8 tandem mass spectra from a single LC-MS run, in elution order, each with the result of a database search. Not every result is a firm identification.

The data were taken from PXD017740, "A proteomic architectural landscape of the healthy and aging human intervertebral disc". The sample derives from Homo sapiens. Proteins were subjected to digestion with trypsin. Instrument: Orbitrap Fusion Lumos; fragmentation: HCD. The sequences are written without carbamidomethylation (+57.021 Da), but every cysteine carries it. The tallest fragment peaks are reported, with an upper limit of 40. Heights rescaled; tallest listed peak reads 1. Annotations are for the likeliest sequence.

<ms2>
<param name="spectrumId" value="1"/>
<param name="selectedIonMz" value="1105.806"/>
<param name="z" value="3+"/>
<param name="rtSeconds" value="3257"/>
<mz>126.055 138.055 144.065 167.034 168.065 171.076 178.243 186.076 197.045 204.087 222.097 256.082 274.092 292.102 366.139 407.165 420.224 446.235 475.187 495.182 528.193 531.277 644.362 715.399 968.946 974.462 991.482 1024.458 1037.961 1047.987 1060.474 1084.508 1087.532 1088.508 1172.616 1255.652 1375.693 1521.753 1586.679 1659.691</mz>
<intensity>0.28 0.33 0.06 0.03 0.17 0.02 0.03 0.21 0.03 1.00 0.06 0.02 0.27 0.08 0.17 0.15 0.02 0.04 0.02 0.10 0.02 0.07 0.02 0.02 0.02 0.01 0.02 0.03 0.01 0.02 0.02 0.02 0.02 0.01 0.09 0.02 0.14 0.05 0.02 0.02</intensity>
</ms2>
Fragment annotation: 138.055 is oxonium HexNAc fragment; 144.065 is oxonium HexNAc fragment; 168.065 is oxonium HexNAc-2H2O; 186.076 is oxonium HexNAc-H2O; 204.087 is oxonium HexNAc; 274.092 is oxonium NeuAc-H2O; 292.102 is oxonium NeuAc; 366.139 is oxonium HexHexNAc; 528.193 is oxonium Hex2HexNAc; 531.277 is y5; 644.362 is y6; 715.399 is y7; 1172.616 is Y0; 1375.693 is Y1; 1521.753 is Y1+Fuc
Call: N[Glycan:HexNAc6Hex3Fuc1NeuAc1]ETLALPAESK with an M+1 precursor
Probability correct: 90%
Modified residues: an N-glycan of composition HexNAc6Hex3Fuc1NeuAc1 on N1
Chemical formula: C133H220N20O76
Share of listed intensity explained: 72%
Cleavages seen: 3 of 10
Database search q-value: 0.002
From protein: Target of Nesh-SH3 (ABI3BP, Q7Z7G0)
Measured neutral mass: 3314.396 Da (M+1 peak)
Stretches of unproven order: N1-L4, P7-K11

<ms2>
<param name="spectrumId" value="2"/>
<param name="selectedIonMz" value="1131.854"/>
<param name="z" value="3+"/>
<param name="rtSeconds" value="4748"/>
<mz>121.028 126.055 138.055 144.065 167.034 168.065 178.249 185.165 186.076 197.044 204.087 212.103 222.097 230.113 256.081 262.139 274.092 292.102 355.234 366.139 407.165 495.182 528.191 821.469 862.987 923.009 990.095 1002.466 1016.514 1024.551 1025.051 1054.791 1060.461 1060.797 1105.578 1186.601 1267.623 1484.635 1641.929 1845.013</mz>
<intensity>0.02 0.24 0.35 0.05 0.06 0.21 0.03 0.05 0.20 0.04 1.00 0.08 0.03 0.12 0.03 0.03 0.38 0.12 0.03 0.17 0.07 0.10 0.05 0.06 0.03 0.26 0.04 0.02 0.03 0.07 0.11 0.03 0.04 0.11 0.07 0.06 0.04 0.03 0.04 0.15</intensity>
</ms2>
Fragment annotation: -
Call: none found
Measured neutral mass: 3392.540 Da

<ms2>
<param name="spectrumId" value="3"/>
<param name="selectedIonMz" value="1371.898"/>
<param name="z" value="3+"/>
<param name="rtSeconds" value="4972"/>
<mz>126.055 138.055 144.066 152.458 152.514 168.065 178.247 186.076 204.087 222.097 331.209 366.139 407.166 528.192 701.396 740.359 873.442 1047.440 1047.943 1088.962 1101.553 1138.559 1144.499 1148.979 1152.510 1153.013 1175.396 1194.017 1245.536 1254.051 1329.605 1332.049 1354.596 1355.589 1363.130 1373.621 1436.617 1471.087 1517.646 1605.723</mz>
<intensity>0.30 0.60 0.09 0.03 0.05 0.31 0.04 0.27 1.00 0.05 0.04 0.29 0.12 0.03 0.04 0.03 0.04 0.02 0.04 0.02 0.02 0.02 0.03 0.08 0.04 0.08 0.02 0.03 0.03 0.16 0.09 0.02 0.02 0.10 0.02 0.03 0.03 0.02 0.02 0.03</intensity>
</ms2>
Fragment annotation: -
Call: no peptide assigned
Measured neutral mass: 4112.672 Da

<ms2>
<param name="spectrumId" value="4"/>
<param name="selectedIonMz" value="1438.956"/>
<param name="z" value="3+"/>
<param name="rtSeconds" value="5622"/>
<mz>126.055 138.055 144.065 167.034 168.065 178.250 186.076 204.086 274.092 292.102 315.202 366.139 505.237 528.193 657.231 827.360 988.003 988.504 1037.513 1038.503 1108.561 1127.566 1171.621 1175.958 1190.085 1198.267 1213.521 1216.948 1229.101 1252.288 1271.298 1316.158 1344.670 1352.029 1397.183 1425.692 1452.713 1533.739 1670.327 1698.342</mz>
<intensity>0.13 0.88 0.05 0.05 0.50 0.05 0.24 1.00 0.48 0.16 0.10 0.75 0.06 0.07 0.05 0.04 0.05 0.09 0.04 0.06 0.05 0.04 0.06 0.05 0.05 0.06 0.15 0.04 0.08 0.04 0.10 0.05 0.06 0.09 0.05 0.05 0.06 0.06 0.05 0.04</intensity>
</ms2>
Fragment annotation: -
Call: unknown
Measured neutral mass: 4313.846 Da

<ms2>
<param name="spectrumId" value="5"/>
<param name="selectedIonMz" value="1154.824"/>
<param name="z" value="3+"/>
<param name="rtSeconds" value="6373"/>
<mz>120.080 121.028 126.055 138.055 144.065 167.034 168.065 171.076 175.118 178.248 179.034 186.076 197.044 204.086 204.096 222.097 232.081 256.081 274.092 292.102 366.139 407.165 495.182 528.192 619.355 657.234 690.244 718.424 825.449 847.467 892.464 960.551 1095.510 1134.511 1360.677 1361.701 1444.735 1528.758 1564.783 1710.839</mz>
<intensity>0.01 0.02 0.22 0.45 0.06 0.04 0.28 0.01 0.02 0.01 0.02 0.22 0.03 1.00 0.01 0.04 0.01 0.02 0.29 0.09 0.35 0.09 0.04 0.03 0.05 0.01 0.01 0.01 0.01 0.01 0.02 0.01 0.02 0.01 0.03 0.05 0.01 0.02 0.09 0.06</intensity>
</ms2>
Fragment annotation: 120.080 is immonium F; 138.055 is oxonium HexNAc fragment; 144.065 is oxonium HexNAc fragment; 168.065 is oxonium HexNAc-2H2O; 175.118 is y1; 186.076 is oxonium HexNAc-H2O; 204.086 is oxonium HexNAc; 274.092 is oxonium NeuAc-H2O; 292.102 is oxonium NeuAc; 366.139 is oxonium HexHexNAc; 528.192 is oxonium Hex2HexNAc; 619.355 is y5; 657.234 is oxonium HexHexNAcNeuAc; 718.424 is y6; 847.467 is y7; 960.551 is y8; 1361.701 is Y0; 1564.783 is Y1; 1710.839 is Y1+Fuc
Call: N[Glycan:HexNAc5Hex4Fuc1NeuAc1]ASEIEVPFVTR
Probability correct: 90%
Modified residues: an N-glycan of composition HexNAc5Hex4Fuc1NeuAc1 on N1
Chemical formula: C141H228N22O77
Share of listed intensity explained: 81%
Cleavages seen: 5 of 11
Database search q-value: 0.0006
From protein: Glia-derived nexin (SERPINE2, P07093)
Measured neutral mass: 3461.450 Da
Stretches of unproven order: N1-E4, P8-T11

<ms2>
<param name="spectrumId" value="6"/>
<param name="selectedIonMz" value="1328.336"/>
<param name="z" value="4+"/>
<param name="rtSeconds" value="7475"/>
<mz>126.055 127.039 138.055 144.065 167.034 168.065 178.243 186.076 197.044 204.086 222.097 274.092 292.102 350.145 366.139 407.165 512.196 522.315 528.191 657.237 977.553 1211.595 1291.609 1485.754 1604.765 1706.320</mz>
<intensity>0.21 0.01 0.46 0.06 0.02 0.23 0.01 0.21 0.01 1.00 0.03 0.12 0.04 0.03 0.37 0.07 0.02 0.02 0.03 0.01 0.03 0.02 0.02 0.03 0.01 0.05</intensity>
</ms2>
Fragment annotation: -
Call: no confident match
Measured neutral mass: 5309.315 Da

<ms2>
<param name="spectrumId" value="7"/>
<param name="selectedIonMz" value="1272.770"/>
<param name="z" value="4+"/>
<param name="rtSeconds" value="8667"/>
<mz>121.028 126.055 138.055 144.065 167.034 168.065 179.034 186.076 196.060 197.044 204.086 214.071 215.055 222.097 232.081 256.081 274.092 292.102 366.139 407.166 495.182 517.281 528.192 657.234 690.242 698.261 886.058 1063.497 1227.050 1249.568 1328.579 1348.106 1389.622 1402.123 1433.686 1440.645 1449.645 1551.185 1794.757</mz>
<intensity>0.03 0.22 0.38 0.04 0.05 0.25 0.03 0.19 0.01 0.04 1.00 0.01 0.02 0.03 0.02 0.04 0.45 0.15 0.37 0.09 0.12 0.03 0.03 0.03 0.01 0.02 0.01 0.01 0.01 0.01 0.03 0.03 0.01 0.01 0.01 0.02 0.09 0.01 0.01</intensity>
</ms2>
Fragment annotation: 138.055 is oxonium HexNAc fragment; 144.065 is oxonium HexNAc fragment; 168.065 is oxonium HexNAc-2H2O; 186.076 is oxonium HexNAc-H2O; 204.086 is oxonium HexNAc; 274.092 is oxonium NeuAc-H2O; 292.102 is oxonium NeuAc; 366.139 is oxonium HexHexNAc; 517.281 is y4; 528.192 is oxonium Hex2HexNAc; 657.234 is oxonium HexHexNAcNeuAc; 1063.497 is y8; 1227.050 is y20(2+); 1249.568 is y9; 1348.106 is Y0(2+); 1433.686 is y11; 1449.645 is Y1(2+); 1551.185 is Y2(2+)
Call: ELPGVCNETMMALWEECKPCLK carrying about 2393 Da of N-glycan of unsettled composition
Probability correct: 90%
Measured neutral mass: 5087.051 Da

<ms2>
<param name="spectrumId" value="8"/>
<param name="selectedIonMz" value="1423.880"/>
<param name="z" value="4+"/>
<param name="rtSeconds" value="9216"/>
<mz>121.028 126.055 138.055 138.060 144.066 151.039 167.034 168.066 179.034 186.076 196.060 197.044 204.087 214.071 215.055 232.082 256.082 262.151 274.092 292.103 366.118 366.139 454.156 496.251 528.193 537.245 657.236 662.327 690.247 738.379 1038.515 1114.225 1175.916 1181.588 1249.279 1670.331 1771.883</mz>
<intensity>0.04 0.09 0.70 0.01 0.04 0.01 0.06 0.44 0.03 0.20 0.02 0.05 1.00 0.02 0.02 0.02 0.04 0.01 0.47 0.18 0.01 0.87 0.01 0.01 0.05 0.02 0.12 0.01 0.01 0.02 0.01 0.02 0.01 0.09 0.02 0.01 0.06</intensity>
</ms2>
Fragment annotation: -
Call: unassigned
Measured neutral mass: 5691.491 Da